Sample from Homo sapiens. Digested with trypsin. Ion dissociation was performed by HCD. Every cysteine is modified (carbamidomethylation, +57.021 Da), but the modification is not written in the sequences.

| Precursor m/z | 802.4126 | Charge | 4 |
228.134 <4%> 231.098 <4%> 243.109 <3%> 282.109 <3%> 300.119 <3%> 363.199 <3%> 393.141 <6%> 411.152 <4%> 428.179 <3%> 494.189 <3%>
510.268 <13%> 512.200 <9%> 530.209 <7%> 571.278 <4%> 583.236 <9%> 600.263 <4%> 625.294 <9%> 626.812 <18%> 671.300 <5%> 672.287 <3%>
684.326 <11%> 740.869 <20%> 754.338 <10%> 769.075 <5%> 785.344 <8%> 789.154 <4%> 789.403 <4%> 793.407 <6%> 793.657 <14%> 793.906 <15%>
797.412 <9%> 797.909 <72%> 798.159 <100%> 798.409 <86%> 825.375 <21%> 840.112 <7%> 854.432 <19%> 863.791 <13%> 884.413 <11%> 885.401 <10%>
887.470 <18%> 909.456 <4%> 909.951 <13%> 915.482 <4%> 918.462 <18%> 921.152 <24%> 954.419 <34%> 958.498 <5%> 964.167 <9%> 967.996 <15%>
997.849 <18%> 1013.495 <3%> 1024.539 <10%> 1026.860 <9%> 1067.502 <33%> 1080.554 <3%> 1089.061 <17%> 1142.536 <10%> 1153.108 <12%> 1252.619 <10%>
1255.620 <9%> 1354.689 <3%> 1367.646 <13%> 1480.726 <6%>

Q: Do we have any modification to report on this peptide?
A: Modifications to report: none.

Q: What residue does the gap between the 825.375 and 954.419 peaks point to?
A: The residue mass of glutamate (E) is 129.043, which matches the gap of 129.044.

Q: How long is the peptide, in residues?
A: 29 amino acid residues.

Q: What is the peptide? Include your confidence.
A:
* QSTETAANVKELVQNLLDGKIEAEDFTSR: 0.99

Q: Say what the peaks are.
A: p-NH3⁴⁺ (798.16), b15-H2O²⁺ (798.41), p-H2O⁴⁺ (797.91), y8 (954.42), y9 (1067.50), y25³⁺ (921.15), y7 (825.38), y13²⁺ (740.87), y15²⁺ (854.43), y27³⁺ (997.85), y11²⁺ (626.81), y24³⁺ (887.47), y16²⁺ (918.46), y19²⁺ (1089.06), y17²⁺ (968.00), y23³⁺ (863.79), y16-NH3²⁺ (909.95), y4 (510.27), y12 (1367.65), y20²⁺ (1153.11), b9-H2O (884.41), y12²⁺ (684.33), y11 (1252.62), b11-NH3 (1142.54), y6 (754.34), b9-NH3 (885.40), y18²⁺ (1024.54), y26³⁺ (964.17), y5 (625.29), y14²⁺ (797.41), y28³⁺ (1026.86), b12-NH3 (1255.62), b8-H2O (785.34), y22³⁺ (840.11), b5-NH3 (530.21), y13 (1480.73), y20³⁺ (769.08), b7-H2O (671.30), b11-H2O²⁺ (571.28), y16-H2O²⁺ (909.46), b6-H2O (600.26), int TE (231.10), int VQ (228.13), b13-NH3 (1354.69), b7-NH3 (672.29), int QN (243.11), b3-NH3 (300.12), b4-H2O (428.18), y19-NH3²⁺ (1080.55), b10-NH3 (1013.50), y3 (363.20)

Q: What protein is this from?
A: Transcription initiation factor TFIID subunit 4 (TAF4, O00268), residues 612 to 640.

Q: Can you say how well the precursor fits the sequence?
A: The m/z calculates to 802.4098, so the error is +3.4 ppm.